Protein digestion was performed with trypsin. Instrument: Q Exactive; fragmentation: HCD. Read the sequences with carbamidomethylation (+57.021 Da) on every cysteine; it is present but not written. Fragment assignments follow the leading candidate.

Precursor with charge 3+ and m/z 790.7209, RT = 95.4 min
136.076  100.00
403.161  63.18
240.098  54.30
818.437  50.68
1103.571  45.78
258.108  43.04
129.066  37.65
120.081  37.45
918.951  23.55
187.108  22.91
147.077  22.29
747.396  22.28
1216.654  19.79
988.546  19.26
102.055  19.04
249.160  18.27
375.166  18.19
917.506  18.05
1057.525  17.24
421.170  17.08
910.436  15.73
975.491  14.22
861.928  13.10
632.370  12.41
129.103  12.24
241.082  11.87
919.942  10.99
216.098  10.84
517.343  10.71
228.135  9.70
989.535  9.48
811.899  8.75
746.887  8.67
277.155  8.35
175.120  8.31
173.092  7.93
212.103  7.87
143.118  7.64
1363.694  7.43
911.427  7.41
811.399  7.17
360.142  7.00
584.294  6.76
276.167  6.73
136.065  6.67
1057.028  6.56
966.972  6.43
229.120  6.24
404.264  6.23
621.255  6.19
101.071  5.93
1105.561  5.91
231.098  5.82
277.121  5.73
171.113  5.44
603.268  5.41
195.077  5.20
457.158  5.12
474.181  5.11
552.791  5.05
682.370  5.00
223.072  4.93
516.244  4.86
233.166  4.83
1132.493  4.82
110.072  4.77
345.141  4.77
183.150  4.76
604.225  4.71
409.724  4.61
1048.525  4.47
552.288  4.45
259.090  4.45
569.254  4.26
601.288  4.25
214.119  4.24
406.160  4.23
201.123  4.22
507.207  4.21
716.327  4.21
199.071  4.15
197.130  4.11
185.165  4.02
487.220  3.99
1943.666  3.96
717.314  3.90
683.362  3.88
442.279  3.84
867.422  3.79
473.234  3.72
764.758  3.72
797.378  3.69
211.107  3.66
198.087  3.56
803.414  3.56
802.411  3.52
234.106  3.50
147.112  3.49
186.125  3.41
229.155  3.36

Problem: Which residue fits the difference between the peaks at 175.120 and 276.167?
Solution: Observed 101.047, residue mass 101.048, matched to threonine (T).

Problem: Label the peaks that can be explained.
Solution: 101.07 [imm Q] | 102.06 [a1] | 120.08 [imm F] | 136.08 [imm Y] | 143.12 [int. AV-CO] | 171.11 [int. AV] | 175.12 [y1] | 198.09 [int. NT-H2O] | 201.12 [int. ID-CO] | 216.10 [int. NT] | 228.14 [int. LN] | 229.12 [int. ID] | 231.10 [int. TE] | 240.10 [b2-H2O] | 241.08 [b2-NH3] | 249.16 [int. YL-CO] | 258.11 [b2] | 276.17 [y2] | 277.16 [int. YL] | 345.14 [int. NTE] | 360.14 [int. TEE] | 403.16 [b3-H2O] | 404.26 [y3] | 406.16 [int. EEF] | 409.72 [y7++] | 421.17 [b3] | 474.18 [int. NTEE] | 507.21 [int. TEEF] | 516.24 [b4-H2O] | 517.34 [y4] | 552.29 [y10++] | 552.79 [y10++ M+1] | 632.37 [y5] | 682.37 [y12++] | 746.89 [y13++] | 747.40 [y6] | 802.41 [y14-H2O++] | 811.40 [y14++] | 811.90 [y14++ M+1] | 818.44 [y7] | 861.93 [y15++] | 910.44 [y16-NH3++] | 917.51 [y8] | 918.95 [y16++] | 966.97 [y17-NH3++] | 975.49 [y17++] | 988.55 [y9] | 1048.53 [y18-NH3++] | 1057.03 [y18++] | 1103.57 [y10] | 1216.65 [y11]

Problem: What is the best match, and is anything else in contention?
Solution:
1. EQYLNTEEFIDAVADDLKTR (99%)

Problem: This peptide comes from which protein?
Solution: isocitrate dehydrogenase (NADP(+)) (Mp_4g09210, A0AAF6B807), residues 497 to 516.

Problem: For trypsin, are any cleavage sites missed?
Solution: 1 found, after K18.

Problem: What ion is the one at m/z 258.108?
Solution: m/z 258.108 = b2; the first 2 residues (EQ), charge 1+.

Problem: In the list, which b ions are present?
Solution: b2 and b3.